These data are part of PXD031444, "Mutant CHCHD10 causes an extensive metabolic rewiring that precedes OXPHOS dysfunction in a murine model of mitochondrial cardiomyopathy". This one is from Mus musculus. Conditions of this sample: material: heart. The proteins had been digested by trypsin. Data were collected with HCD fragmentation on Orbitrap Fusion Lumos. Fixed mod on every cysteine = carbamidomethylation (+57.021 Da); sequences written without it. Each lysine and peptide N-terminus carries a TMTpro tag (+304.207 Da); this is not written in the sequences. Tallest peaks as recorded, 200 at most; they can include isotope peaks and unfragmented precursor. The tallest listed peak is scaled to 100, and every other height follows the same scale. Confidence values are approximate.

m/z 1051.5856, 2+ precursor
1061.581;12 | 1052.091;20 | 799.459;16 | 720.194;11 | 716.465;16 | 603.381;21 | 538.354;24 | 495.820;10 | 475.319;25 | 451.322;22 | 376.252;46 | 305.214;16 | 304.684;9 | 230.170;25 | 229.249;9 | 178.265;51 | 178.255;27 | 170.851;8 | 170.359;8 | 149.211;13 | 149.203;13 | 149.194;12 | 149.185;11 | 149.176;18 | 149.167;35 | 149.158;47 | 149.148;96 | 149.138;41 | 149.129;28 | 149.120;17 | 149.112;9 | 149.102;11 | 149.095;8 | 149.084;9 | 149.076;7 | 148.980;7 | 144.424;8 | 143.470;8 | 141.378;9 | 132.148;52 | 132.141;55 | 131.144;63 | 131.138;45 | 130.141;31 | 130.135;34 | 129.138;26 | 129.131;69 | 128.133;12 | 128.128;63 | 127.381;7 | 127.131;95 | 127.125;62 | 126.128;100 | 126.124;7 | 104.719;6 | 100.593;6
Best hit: AVQLESELENFSK
Reliability: 0.99
Modifications: only the fixed ones
Molecular formula: C81[13C]14H154N18[15N]4O30
Theoretical neutral mass: 2101.1552 Da
Matched intensity: 60%
Bonds covered: 8 of 12
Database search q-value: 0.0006
Protein: Mitofusin-1 (Mfn1, Q811U4)
Protein positions: 719-731
Residues the ladder does not order: E5-E7, L8-E9, N10-F11
Identified fragments: y(1) +K at 451.322; y(2) +S at 538.354; y(4) +NF at 799.459; b(1) +A at 376.252; b(2) +V at 475.319; b(3) +Q at 603.381; b(4) +L at 716.465; b(7) +ESE at 1061.581; whole tag at 305.214; reporter at 126.124; reporter at 126.128; reporter at 127.125; reporter at 127.131; reporter at 128.128; reporter at 128.133; reporter at 129.131; reporter at 129.138; reporter at 130.135; reporter at 130.141; reporter at 131.138; reporter at 131.144; reporter at 132.141; reporter at 132.148